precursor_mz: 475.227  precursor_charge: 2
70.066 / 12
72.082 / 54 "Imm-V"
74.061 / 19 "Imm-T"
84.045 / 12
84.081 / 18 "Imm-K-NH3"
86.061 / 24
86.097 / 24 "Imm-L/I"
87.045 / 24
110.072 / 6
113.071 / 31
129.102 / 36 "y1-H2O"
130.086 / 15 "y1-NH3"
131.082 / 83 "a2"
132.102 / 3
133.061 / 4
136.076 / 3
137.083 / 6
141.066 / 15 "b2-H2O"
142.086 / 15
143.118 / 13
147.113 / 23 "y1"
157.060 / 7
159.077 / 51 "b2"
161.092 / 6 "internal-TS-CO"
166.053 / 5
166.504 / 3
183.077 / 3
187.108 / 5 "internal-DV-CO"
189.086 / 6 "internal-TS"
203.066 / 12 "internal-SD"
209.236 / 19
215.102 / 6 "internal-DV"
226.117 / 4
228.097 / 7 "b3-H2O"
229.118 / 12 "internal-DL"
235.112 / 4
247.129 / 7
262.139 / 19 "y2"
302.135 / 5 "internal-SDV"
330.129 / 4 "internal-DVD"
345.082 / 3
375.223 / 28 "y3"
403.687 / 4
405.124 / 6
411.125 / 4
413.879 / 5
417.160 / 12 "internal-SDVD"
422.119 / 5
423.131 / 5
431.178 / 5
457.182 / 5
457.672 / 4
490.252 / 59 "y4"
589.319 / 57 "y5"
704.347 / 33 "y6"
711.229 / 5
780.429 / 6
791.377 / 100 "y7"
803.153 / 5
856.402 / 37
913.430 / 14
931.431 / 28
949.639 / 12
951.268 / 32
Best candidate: GTSDVDLDK - 99%
Modifications: none
Formula: C38H64N10O18
Theoretical neutral mass: 948.4400 Da
Share of listed intensity explained: 65%
Backbone bonds with an ion: 7 of 8
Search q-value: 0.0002
Source protein: SPRY domain-containing SOCS box protein 3 (SPSB3, Q6PJ21)
Protein positions: 169-177
Observed mass: 948.439 Da

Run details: This one is from Homo sapiens. Experimental condition: material: lung tumor tissue; clinical group: non-small cell lung carcinoma; extract: MHC class I immunoprecipitation (W6/32), eluted peptides. Proteolytic digestion was not part of the sample preparation. MS/MS acquired on orbitrap.